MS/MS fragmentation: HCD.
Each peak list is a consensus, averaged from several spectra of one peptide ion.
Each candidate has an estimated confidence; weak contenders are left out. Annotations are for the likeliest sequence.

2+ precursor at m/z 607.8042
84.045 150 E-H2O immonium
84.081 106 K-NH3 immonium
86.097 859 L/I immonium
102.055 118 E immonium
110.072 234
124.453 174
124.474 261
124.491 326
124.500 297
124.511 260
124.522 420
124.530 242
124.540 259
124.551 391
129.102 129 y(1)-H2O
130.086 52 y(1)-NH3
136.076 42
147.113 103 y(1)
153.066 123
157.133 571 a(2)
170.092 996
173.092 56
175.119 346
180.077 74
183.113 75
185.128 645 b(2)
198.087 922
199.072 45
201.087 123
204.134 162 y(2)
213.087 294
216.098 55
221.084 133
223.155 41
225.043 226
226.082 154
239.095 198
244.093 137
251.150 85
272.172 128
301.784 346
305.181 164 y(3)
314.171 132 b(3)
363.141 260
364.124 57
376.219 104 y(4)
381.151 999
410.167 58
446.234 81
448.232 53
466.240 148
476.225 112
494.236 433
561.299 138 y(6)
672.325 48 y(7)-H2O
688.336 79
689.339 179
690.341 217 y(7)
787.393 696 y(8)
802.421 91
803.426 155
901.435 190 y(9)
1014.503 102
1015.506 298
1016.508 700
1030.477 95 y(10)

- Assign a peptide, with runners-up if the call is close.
  LAENPENAATGK
Certainty: 0.99